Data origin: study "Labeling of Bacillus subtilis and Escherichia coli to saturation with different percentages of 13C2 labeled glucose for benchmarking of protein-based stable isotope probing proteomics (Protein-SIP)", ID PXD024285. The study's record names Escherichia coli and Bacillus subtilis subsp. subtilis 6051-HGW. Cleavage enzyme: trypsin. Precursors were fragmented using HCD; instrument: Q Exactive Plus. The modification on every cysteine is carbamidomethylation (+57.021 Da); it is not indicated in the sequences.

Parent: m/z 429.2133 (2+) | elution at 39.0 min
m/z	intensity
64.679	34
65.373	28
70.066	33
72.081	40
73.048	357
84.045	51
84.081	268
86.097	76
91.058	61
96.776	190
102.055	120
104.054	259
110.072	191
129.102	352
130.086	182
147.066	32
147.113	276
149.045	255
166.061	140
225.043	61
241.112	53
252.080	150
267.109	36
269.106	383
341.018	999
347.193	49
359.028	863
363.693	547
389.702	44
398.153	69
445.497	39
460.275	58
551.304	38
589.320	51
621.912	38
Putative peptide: MHELAEK, almost certain
PTMs: none | Molecular formula: C36H60N10O12S | Error: +0.9 ppm | Bond coverage: 5 of 6 | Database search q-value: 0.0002 | Protein's organism: Escherichia coli | Precursor neutral mass: 856.412 Da
Marked peaks:
imm(E-18) 84.045
imm(K-17) 84.081
imm(L/I) 86.097
imm(E) 102.055
imm(M) 104.054
imm(H) 110.072
y1-18 129.102
y1-17 130.086
y1 147.113
a2 241.112
b2 269.106
y3 347.193
y6^2 363.693
b3 398.153
y4 460.275
y5 589.320